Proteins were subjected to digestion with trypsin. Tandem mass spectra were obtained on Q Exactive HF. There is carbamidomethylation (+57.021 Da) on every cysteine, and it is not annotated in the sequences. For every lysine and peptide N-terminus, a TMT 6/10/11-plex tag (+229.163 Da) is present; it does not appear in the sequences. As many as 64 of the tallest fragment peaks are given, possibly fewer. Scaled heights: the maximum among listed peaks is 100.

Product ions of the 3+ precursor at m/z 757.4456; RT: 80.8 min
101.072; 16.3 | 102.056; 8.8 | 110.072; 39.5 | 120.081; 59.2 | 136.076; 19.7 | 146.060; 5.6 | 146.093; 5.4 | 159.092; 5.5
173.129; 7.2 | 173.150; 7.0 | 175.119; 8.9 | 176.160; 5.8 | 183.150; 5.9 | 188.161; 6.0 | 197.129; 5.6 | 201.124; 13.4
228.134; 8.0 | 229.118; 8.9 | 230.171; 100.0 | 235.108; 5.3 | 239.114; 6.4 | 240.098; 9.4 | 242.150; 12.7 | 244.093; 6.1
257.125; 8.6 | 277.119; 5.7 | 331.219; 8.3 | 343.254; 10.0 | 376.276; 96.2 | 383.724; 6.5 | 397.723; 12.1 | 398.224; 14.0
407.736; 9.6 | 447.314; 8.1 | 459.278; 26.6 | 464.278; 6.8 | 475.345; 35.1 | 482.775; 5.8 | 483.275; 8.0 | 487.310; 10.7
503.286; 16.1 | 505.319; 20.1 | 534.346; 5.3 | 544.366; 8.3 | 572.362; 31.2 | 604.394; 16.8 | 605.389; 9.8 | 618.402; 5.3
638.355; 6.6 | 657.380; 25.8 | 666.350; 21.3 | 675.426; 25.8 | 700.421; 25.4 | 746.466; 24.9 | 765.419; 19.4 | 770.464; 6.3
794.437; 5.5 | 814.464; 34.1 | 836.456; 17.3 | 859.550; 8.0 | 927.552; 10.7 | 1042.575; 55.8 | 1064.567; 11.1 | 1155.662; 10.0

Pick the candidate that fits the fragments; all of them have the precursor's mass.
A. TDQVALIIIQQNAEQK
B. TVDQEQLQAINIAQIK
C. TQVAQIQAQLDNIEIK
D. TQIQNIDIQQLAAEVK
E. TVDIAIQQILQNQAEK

Best fit: D
Matched b and y ions: 2 for A, 2 for B, 4 for C, 14 for D and 3 for E.

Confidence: firm
Peaks accounted for: 376.276: y1, 475.345: y2, 604.394: y3, 675.426: y4, 746.466: y5, 859.550: y6, 331.219: b1, 459.278: b2, 572.362: b3, 700.421: b4, 814.464: b5, 927.552: b6, 1042.575: b7, 1155.662: b8, 544.366: a3, 101.072: imm(Q), 102.056: imm(E), 230.171: intact tag